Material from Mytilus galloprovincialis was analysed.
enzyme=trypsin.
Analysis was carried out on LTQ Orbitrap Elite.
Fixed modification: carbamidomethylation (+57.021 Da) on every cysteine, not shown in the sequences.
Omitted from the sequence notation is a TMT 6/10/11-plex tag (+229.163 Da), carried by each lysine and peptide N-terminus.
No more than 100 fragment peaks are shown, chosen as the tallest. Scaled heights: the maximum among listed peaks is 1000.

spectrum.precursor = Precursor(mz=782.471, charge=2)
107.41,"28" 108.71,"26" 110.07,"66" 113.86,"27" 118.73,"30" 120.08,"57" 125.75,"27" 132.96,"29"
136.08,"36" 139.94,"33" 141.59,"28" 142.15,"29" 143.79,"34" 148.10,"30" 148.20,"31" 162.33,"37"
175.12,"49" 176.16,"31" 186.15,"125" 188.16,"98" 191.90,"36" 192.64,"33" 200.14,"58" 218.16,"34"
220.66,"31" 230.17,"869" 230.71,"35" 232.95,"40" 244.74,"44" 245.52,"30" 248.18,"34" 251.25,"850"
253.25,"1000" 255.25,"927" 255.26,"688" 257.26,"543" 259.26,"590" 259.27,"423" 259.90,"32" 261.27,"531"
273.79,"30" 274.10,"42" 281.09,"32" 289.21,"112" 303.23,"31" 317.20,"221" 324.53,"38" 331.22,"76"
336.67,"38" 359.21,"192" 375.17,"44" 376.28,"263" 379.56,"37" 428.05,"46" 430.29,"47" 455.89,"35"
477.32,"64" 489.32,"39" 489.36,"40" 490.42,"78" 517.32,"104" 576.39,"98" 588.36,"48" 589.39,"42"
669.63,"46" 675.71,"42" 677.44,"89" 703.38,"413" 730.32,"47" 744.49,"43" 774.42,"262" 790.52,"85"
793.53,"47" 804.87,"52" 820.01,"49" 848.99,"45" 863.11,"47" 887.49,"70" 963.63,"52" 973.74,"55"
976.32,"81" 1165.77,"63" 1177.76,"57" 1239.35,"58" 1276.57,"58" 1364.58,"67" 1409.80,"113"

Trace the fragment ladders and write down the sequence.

With m/z 782.471 and charge 2+, the precursor has a neutral mass of 1562.927 Da.

y fragments, read from the C-terminus, starting with one water and one proton (19.018):
y1 376.28: +357.26 = K(+229.16)
y2 489.36: +113.08 = L/I
y3 576.39: +87.03 = S
y4 677.44: +101.05 = T
Whole peptide (MH+) minus the last y ion: 886.49 = a gap, not read here

b-ion series, N-terminus onward, starting at 1.007 (a proton):
b1 317.20: +316.19 = S with the terminal +229.16
b2 430.29: +113.09 = L/I
b3 517.32: +87.03 = S
b4 588.36: +71.04 = A
b5 703.38: +115.02 = D
b6 774.42: +71.04 = A
b7 887.49: +113.07 = L/I

Record: peptide SLSADALTSLK, matched; mass 1562.929 Da, calculated. The steps do not tell L from I, so the letters chosen there are not shown by the ladders.

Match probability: 99%
Interpreted peaks: 376.28 = y1, 489.36 = y2, 576.39 = y3, 677.44 = y4, 317.20 = b1, 430.29 = b2, 517.32 = b3, 588.36 = b4, 703.38 = b5, 774.42 = b6, 887.49 = b7, 289.21 = a1, 489.32 = a3, 230.17 = whole tag